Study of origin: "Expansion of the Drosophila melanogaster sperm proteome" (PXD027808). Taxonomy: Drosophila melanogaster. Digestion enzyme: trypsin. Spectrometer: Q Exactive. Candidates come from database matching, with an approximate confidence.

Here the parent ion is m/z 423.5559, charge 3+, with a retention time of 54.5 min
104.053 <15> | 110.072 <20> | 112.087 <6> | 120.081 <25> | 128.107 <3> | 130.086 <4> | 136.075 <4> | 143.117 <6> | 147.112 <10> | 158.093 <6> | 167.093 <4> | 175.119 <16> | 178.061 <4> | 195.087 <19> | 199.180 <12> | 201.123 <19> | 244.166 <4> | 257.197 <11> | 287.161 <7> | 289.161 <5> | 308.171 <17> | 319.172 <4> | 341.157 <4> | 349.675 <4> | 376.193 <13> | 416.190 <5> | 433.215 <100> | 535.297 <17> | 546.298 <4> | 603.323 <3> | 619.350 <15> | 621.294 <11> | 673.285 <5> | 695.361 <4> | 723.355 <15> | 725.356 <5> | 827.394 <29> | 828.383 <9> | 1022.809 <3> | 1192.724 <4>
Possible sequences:
#1 GHILNMGIGGSGR 99%
Chemical formula: C52H89N19O16S; Calculated mass: 1267.6455 Da; Mass error: +0.3 ppm; Share of listed intensity explained: 57%; Cleavages seen: 9 of 12; Neutral mass: 1267.646 Da; Residues the ladder does not order: G1-H2, L4-N5, S11-G12
Marked peaks:
mz,ion
104.053,imm M
110.072,imm H
112.087,imm R-NH3
158.093,y1-NH3
167.093,a2
175.119,y1
195.087,b2
308.171,b3
319.172,y3
376.193,y4
416.190,y5-NH3
433.215,y5
535.297,b5
546.298,y6
603.323,y7
695.361,a7
723.355,b7